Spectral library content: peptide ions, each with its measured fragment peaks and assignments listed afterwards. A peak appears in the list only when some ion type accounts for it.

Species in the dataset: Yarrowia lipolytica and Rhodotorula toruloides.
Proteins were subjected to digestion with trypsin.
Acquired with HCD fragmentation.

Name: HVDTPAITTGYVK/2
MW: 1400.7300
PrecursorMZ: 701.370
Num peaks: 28
110.071 412 immonium H
129.102 114 y1-H2O
130.086 56 y1-NH3
136.075 155 immonium Y
147.112 124 y1
209.139 600 a2
237.135 680 b2
246.181 114 y2
334.152 79 b3-H2O
352.162 178 b3
435.201 57 b4-H2O
453.214 116 b4
466.265 70 y4
488.249 102 b10-H2O^2+
567.318 56 y5
668.360 122 y6
692.368 176 p-H2O^2+
734.374 82 b7
781.449 46 y7
949.544 362 y9
975.480 65 b10-H2O
993.510 100 b10
1050.600 149 y10
1147.599 54 y11-H2O
1156.584 142 b11
1165.623 999 y11
1255.651 94 b12
1264.698 250 y12
Confidence: firm, 99%

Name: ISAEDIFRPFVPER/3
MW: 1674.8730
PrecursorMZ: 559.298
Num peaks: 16
120.081 63 immonium F
159.077 23 int(SA)
173.128 144 a2
175.119 56 y1
183.112 28 b2-H2O
201.124 163 b2
254.151 42 b3-H2O
358.162 113 int(EDI)
401.212 26 y3
580.830 56 y9^2+
638.350 101 b11^2+
702.870 91 y11^2+
738.389 599 y12^2+
744.392 46 y6
772.902 31 y13-H2O^2+
781.905 999 y13^2+
Confidence: firm, 99%

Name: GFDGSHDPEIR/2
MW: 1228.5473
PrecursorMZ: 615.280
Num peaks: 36
110.070 67 immonium H
120.080 114 immonium F
175.118 139 y1
177.101 264 a2
205.096 66 b2
225.095 21 int(SH)
253.092 68 int(HD)
263.102 22 int(FD)
271.177 23 y2-NH3
282.118 18 int(GSH)
288.202 468 y2
320.123 56 b3
383.695 213 y6^2+
397.146 55 int(DGSH)
427.210 91 y7^2+
446.715 45 y8-H2O^2+
455.721 404 y8^2+
497.271 22 y4-NH3
504.226 23 y9-H2O^2+
513.235 318 y9^2+
514.297 999 y4
573.239 59 a6
583.228 41 b6-H2O
586.768 82 y10^2+
601.234 99 b6
606.274 239 p-H2O^2+
629.324 208 y5
698.252 48 b7-H2O
716.262 456 b7
766.383 228 y6
853.413 76 y7
910.433 138 y8
924.346 26 b9-H2O
942.357 226 b9
1025.461 202 y9
1055.443 49 b10
Confidence: firm, 99%

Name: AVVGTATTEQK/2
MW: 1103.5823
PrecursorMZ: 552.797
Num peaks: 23
129.101 88 y1-H2O
143.117 624 a2
147.112 28 y1
157.096 51 int(VG)
171.112 511 b2
258.144 63 y2-NH3
270.180 97 b3
275.169 31 y2
327.203 38 b4
329.183 31 int(VGTA)
380.693 99 y7-H2O^2+
409.207 58 y8-H2O^2+
428.250 27 b5
458.739 413 y9-H2O^2+
467.744 110 y9^2+
505.262 72 y4
606.307 177 y5
677.344 205 y6
778.391 206 y7
817.403 126 y8-H2O
835.414 999 y8
916.471 138 y9-H2O
934.481 767 y9
Confidence: firm, 99%

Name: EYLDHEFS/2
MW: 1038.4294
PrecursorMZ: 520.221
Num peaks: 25
110.070 103 immonium H
120.080 598 immonium F
136.074 455 immonium Y
253.092 149 int(DH)
253.118 76 y2
260.113 168 y4^2+
265.117 530 a2
275.101 155 b2-H2O
293.112 147 b2
365.163 84 y6-H2O^2+
366.177 87 int(LDH)
374.169 200 y6^2+
382.135 230 int(DHE)
495.220 254 int(LDHE)
501.208 223 y4-H2O
529.206 95 int(DHEF)
616.234 113 y5-H2O
634.245 325 y5
640.274 158 b5-H2O
729.318 122 y6-H2O
747.331 463 y6
769.314 999 b6-H2O
910.398 70 y7
916.383 422 b7-H2O
934.392 72 b7
Confidence: firm, 99%